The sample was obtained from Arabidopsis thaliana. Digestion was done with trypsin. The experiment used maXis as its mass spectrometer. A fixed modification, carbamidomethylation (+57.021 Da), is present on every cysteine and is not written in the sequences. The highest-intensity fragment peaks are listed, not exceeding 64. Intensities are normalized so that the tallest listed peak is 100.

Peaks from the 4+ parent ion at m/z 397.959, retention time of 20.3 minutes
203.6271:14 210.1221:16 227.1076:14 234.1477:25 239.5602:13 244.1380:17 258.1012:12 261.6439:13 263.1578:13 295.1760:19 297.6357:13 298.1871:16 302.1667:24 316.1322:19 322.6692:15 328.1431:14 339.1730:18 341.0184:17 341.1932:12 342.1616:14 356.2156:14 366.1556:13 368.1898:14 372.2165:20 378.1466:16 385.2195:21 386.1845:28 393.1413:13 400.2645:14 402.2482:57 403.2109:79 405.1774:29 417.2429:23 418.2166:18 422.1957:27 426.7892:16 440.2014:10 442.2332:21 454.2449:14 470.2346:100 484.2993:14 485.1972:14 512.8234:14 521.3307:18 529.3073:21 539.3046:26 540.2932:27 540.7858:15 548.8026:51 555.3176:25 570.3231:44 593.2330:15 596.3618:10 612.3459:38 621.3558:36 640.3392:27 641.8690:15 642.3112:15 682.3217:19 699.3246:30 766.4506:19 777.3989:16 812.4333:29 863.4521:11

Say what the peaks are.
402.2482 y3+ | 539.3046 y4+ | 244.1380 b2+ | 341.1932 b3+ | 470.2346 b4+ | 640.3392 b6+ | 777.3989 b7+ | 385.2195 y3-NH3+ | 261.6439 y4-NH3++ | 227.1076 b4-NH3++ | 642.3112 b11-H2O++ | 612.3459 a6+

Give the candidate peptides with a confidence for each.
- SRPELGHLCHNLR, 0.99